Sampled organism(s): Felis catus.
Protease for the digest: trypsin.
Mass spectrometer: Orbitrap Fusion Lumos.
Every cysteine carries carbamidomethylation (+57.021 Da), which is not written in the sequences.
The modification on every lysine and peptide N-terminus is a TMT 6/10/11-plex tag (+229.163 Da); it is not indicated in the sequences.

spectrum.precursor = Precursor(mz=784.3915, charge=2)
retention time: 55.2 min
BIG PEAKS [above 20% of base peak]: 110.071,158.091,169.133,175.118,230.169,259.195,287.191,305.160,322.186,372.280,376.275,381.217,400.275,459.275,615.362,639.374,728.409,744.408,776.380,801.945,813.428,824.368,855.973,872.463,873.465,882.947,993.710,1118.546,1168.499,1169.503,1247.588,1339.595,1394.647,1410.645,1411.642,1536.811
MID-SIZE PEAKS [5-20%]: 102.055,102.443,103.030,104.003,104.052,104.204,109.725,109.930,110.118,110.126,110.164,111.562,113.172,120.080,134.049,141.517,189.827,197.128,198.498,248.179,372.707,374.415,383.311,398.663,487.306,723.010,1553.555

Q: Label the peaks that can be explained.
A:
y1 +R: 175.12
y2 +F: 322.19
y6: 824.37
y9 +SQE: 1168.50
b1 +G: 287.19
b2 +I: 400.28
b3 +S: 487.31
b4 +Q: 615.36
b5 +E: 744.41
b6 +Q: 872.46
y1-17: 158.09
y2-17: 305.16
a1: 259.20
a2: 372.28
immonium E: 102.06
immonium M: 104.05
immonium F: 120.08
cleaved tag: 230.17

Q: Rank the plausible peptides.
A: GISQEQMNEFR
Conf.: 99%